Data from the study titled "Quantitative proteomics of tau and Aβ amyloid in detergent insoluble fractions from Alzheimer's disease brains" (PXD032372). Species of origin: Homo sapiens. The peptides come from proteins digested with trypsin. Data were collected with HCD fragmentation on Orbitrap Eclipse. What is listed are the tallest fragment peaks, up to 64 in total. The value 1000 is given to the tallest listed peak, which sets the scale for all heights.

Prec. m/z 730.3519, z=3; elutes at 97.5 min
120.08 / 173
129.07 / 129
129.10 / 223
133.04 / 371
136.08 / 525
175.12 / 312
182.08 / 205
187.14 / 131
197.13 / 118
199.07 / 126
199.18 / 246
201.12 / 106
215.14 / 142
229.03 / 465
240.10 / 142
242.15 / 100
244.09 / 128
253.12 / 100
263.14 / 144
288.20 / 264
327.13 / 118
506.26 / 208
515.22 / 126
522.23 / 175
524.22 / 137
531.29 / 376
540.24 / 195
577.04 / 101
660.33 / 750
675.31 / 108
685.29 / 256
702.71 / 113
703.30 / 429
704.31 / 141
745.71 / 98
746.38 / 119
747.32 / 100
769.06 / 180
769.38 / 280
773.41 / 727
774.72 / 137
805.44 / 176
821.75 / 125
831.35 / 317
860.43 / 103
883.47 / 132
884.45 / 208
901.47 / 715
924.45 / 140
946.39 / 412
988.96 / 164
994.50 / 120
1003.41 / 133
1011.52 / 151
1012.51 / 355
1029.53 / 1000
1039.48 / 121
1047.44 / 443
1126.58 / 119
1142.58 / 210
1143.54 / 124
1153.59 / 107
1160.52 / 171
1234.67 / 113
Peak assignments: 175.12: y(1) +R; 288.20: y(2) +L; 531.29: y(4) +NE; 660.33: y(5) +E; 773.41: y(6) +L; 901.47: y(7) +Q; 1029.53: y(8) +Q; 540.24: b(5); 703.30: b(6) +Y; 831.35: b(7) +Q; 946.39: b(8) +D; 1047.44: b(9) +T; 524.22: b(9)^2; 1160.52: b(10) +I; 883.47: y(7)-H2O; 884.45: y(7)-NH3; 1011.52: y(8)-H2O; 1012.51: y(8)-NH3; 506.26: y(8)-H2O^2; 522.23: b(5)-H2O; 685.29: b(6)-H2O; 515.22: b(9)-H2O^2; 675.31: a(6); 187.14: int(TI-CO); 197.13: int(TI-H2O); 201.12: int(LS); 215.14: int(TI); 242.15: int(IQ); 244.09: int(QD); 136.08: immonium Y
Sequences that fit:
1. HDLSSYQDTIQQLENELR (0.99)
PTMs: none | Molecular formula: C92H145N27O35 | Mass error: -2.6 ppm | Matched intensity: 63% | Bonds covered: 12 of 17 | From protein: Neurofilament medium polypeptide (NEFM, P07197) | Protein positions: 354-371 | Protein's organism: Homo sapiens | Observed mass: 2188.034 Da | Residues whose order the peaks leave open: H1-S5, N15-E16